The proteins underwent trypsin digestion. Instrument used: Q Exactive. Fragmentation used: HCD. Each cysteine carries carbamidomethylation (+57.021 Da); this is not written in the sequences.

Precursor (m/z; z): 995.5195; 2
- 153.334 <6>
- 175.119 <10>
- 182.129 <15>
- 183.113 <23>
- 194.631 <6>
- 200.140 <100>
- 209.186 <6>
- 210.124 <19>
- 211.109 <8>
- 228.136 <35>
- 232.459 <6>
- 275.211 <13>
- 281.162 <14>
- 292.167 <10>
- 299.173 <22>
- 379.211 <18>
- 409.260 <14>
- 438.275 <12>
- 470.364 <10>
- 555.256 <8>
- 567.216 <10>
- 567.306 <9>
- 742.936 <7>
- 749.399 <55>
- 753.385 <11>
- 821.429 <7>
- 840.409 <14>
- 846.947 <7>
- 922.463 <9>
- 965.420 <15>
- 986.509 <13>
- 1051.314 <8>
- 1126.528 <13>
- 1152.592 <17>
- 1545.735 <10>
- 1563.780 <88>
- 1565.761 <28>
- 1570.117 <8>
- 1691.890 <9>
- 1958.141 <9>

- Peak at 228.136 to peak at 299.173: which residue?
  The difference is 71.037, which corresponds to alanine (A), residue mass 71.037.

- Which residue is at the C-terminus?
  K, that is, lysine.

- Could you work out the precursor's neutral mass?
  M = (m/z − 1.00728) × 2 = 1989.024 Da.

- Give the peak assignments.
  275.211 (y2 +KK); 438.275 (y3 +Y); 567.306 (y4 +E); 753.385 (y6 +GE); 840.409 (y7 +S); 1152.592 (y10 +AQL); 1563.780 (y14); 1691.890 (y15 +K); 228.136 (b2 +QV); 299.173 (b3 +A); 922.463 (b17^2); 1545.735 (y14-H2O); 210.124 (b2-H2O); 211.109 (b2-NH3); 281.162 (b3-H2O); 409.260 (b4-H2O); 821.429 (b8-NH3); 200.140 (a2); 986.509 (p-H2O^2); 292.167 (int YK)

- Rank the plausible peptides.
  QVAKPNAEAQLSGEEYKK (very high)

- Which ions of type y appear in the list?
  y2, y3, y4, y6, y7, y10, y14 and y15.

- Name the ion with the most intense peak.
  Peak at m/z 200.140, assigned a2: the first 2 residues (QV), charge 1+, minus CO.

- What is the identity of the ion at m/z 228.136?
  The m/z 228.136 peak is b2, meaning the first 2 residues (QV), charge 1+.

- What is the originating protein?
  Strongly similar to cd1 nitrite reductase NirS (nirS, Q1Q4F5, Kuenenia stuttgartiensis), residues 35 to 52.